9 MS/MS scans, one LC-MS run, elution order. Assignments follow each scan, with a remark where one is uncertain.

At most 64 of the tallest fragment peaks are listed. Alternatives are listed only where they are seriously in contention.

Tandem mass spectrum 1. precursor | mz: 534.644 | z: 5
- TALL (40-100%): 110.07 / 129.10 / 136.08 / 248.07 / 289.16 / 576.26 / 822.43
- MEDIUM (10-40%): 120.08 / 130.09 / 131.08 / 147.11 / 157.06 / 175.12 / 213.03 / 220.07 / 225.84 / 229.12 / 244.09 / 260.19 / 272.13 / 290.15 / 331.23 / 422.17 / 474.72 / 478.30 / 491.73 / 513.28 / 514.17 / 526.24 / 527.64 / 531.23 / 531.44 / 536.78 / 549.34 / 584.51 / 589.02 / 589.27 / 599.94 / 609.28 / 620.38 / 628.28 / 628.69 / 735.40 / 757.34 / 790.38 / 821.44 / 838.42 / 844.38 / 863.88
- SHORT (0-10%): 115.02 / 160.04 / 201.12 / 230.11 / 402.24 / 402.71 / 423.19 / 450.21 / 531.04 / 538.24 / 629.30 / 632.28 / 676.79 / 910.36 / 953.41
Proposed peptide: SC(+57.02)EHPLADHVSHLENVSEDE(-18.01)INR [0.65]; or SC(+57.02)EHPLADHVSHLENVSED(-18.01)EINR [0.15]; or SC(+57.02)EHPLADHVSHLENVSE(-18.01)DEINR [0.05]
Explained peaks (best match): 175.12 (y1); 289.16 (y2); 402.24 (y3); 513.28 (y4); 757.34 (y6); 844.38 (y7); 248.07 (b2); 514.17 (b4); 910.36 (b8); 538.24 (b14+++); 863.88 (b15++); 576.26 (b15+++); 609.28 (b16+++); 272.13 (y2-NH3); 676.79 (b12-H2O++); 220.07 (a2); 531.04 (prec-H2O^5); 531.23 (prec-NH3^5); 110.07 (imm H)

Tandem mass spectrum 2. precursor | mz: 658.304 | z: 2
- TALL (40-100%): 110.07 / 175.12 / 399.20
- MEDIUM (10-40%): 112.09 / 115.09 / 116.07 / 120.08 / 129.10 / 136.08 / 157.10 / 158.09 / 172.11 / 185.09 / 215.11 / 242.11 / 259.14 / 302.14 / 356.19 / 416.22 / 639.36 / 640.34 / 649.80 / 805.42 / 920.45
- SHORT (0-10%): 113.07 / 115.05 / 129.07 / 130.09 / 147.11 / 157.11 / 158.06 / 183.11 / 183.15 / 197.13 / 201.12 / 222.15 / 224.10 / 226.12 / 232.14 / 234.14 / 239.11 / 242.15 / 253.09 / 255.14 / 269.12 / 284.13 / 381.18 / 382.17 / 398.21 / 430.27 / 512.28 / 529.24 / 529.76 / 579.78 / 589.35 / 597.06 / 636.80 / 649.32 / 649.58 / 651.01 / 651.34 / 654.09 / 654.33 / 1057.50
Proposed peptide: (+43.01)-NTHDSEMLGLR [0.70]
Explained peaks: 175.12 (y1); 589.35 (y5); 805.42 (y7); 920.45 (y8); 1057.50 (y9); 579.78 (y10++); 158.06 (b1); 157.11 (y1-H2O); 158.09 (y1-NH3); 110.07 (imm H); 112.09 (imm R-NH3)

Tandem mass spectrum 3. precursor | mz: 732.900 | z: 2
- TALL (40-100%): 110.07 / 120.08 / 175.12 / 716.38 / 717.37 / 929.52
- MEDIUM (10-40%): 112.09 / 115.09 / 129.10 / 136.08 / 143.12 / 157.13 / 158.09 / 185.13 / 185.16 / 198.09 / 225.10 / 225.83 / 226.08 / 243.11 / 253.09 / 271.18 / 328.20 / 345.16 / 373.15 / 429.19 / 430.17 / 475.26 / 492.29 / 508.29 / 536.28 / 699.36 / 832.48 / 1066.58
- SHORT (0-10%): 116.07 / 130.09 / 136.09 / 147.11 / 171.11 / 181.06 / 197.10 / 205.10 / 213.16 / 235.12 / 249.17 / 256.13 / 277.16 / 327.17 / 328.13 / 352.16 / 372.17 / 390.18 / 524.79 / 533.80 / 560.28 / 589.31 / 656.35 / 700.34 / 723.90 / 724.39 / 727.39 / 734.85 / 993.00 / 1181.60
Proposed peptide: AIVN(+0.98)HPSAALMALR [0.99]
Explained peaks: 175.12 (y1); 832.48 (y8); 929.52 (y9); 1066.58 (y10); 533.80 (y10++); 1181.60 (y11); 185.13 (b2); 536.28 (b5); 589.31 (b12++); 158.09 (y1-NH3); 271.18 (y2-NH3); 524.79 (y10-H2O++); 157.13 (a2); 508.29 (a5); 723.90 (prec-H2O++); 724.39 (prec-NH3++); 256.13 (internal PSA); 327.17 (internal PSAA); 352.16 (internal VN(+0.98)H); 110.07 (imm H); 112.09 (imm R-NH3)

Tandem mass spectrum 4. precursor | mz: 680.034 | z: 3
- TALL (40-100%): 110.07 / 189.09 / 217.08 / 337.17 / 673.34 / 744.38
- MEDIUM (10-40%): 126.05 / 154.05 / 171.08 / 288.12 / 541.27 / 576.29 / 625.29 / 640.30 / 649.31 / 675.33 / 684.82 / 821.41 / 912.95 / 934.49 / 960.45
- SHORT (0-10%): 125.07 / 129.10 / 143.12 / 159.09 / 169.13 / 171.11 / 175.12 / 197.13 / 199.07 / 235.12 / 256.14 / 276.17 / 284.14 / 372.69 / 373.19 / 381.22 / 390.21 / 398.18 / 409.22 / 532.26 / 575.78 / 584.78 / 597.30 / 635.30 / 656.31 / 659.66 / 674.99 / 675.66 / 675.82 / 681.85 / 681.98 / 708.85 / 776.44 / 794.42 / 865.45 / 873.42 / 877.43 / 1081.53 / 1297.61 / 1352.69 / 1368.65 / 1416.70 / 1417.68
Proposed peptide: unidentified

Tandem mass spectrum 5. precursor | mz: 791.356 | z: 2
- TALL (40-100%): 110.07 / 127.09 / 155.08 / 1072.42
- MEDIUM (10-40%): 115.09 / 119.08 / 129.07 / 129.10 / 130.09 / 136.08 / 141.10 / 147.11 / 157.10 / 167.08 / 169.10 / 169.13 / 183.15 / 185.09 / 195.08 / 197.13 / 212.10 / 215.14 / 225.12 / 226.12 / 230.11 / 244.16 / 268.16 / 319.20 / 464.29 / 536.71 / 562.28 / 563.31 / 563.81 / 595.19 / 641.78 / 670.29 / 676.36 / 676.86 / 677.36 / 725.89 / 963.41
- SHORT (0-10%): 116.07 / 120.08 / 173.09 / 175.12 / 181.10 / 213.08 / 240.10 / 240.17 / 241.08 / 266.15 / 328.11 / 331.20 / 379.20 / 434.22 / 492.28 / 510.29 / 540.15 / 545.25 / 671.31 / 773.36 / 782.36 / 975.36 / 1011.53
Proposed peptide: ELGPLPDDD(-18.01)DMASPK [0.20]; or ELGPLPD(-18.01)DDDMASPK [0.20]; or ELGPLPDD(-18.01)DDMASPK [0.20]; or ELGPLPDDDD(-18.01)MASPK [0.20]
Explained peaks (best match): 147.11 (y1); 244.16 (y2); 331.20 (y3); 975.36 (y9); 1072.42 (y10); 536.71 (y10++); 641.78 (y12++); 670.29 (y13++); 510.29 (b5); 129.10 (y1-H2O); 130.09 (y1-NH3); 225.12 (b2-H2O); 379.20 (b4-H2O); 492.28 (b5-H2O); 215.14 (a2); 782.36 (prec-H2O++); 268.16 (internal LGP); 328.11 (internal PDD); 540.15 (internal PDDD(-18.01)D)

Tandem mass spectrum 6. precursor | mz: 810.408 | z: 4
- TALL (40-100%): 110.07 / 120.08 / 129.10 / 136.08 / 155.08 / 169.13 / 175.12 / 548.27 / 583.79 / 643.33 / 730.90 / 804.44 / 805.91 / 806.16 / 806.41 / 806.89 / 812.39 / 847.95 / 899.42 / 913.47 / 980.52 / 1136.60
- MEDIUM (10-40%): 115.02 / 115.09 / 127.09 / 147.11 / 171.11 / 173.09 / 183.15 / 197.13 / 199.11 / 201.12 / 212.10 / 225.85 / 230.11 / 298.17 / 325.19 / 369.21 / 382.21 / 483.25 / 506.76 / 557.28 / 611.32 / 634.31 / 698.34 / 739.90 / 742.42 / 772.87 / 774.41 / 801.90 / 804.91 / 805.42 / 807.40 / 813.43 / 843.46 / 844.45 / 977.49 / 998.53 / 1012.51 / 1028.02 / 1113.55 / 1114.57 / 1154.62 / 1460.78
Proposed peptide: no confident match

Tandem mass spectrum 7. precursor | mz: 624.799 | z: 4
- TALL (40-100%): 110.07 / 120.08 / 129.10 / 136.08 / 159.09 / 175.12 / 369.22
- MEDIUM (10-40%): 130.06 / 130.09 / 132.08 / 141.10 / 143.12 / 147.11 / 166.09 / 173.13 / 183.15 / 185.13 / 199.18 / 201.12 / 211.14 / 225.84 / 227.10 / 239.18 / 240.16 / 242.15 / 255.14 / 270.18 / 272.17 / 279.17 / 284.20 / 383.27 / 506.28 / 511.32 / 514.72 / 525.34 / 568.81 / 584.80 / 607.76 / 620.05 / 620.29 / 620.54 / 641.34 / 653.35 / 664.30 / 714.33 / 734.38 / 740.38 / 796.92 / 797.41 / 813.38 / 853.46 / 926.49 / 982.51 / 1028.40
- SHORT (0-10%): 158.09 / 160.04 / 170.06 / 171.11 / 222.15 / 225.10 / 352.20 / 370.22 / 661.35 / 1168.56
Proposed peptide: N(+0.98)KSHEGTSGEWIWESLFHPPR with an M+1 precursor [0.90]
Explained peaks: 175.12 (y1); 272.17 (y2); 369.22 (y3); 506.28 (y4); 653.35 (y5); 853.46 (y7); 982.51 (y8); 584.80 (y9++); 641.34 (y10++); 734.38 (y11++); 166.09 (b3++); 514.72 (b10++); 607.76 (b11++); 664.30 (b12++); 158.09 (y1-NH3); 255.14 (y2-NH3); 352.20 (y3-NH3); 227.10 (b2-NH3); 620.05 (prec-H2O++++); 620.29 (prec-NH3++++); 173.13 (internal SL-CO); 201.12 (internal SL); 225.10 (internal SH); 110.07 (imm H); 120.08 (imm F); 159.09 (imm W); 620.54 (prec-NH3++++ M+1)

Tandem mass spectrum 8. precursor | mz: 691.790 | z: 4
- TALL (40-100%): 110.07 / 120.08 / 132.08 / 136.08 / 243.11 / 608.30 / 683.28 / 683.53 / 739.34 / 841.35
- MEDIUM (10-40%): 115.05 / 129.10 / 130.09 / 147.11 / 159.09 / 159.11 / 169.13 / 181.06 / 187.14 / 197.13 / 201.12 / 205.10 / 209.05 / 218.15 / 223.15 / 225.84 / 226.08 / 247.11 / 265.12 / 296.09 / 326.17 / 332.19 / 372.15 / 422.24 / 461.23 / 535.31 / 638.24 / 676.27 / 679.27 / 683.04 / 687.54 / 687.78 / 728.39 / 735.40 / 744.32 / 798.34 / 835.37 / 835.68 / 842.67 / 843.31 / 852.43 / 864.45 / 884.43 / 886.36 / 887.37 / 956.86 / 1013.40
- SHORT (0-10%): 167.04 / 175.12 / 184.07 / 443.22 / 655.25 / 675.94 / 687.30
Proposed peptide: NQEYETLDHLEC(+57.02)DLNLMFENAK with a calcium ion in place of two protons (+37.947 Da); the site is not settled [0.90]
Explained peaks: 147.11 (y1); 218.15 (y2); 332.19 (y3); 461.23 (y4); 608.30 (y5); 739.34 (y6); 852.43 (y7); 886.36 (y14++); 798.34 (y19+++); 841.35 (y20+++); 243.11 (b2); 372.15 (b3); 843.31 (b13++); 956.86 (b15++); 1013.40 (b16++); 129.10 (y1-H2O); 130.09 (y1-NH3); 201.12 (y2-NH3); 443.22 (y4-H2O); 226.08 (b2-NH3); 687.30 (prec-H2O++++); 687.54 (prec-NH3++++); 110.07 (imm H); 120.08 (imm F); 136.08 (imm Y); 687.78 (prec-NH3++++ M+1)

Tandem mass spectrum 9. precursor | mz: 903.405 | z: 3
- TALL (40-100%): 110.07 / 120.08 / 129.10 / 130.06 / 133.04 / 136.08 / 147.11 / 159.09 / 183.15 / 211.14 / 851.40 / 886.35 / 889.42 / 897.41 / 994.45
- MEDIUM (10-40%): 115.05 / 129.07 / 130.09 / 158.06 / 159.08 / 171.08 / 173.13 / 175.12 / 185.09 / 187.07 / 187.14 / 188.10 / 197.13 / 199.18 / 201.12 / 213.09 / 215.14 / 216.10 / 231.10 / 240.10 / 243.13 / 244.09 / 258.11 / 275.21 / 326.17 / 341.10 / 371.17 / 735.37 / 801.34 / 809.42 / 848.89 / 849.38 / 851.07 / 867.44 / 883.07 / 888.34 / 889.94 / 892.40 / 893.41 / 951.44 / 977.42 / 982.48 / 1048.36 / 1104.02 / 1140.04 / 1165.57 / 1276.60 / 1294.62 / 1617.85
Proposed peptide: (+43.01)-NTGDADQWC(+57.02)PLLETLTDAEMEKK [0.35]
Explained peaks: 147.11 (y1); 275.21 (y2); 735.37 (y6); 951.44 (y8); 1165.57 (y10); 1294.62 (y11); 1617.85 (y14); 809.42 (y14++); 982.48 (y16++); 1104.02 (y18++); 851.07 (y22+++); 158.06 (b1); 129.10 (y1-H2O); 130.09 (y1-NH3); 1276.60 (y11-H2O); 897.41 (prec-H2O+++); 244.09 (internal GDA); 371.17 (internal C(+57.02)PL); 133.04 (imm C(cam)); 159.09 (imm W); 851.40 (y22+++ M+1)

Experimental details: The origin of the sample is Homo sapiens. Structural study of the recombinant 13-subunit human PBAF chromatin remodeling complex bound to an in vitro acetylated nucleosome in the ADP-BeF3 state. Cross-linking mass spectrometry of the PBAF-nucleosome complex supported cryo-EM model building; the three runs are repeat injections of one cross-linked sample. PBAF (expressed in Expi293F cells) mixed 1:1 with acetylated nucleosome plus ADP-BeF3, cross-linked with DSS, acetone precipitated, reduced, alkylated, trypsin digested, C18 desalted; EASY-nLC, Q Exactive DDA, pLink2 analysis. Experimental condition: strain: Expi293F; material: purified recombinant PBAF complex bound to acetylated nucleosome; treatment: DSS cross-linking with ADP-BeF3. Digestion was done with trypsin. Instrument: Q Exactive, HCD.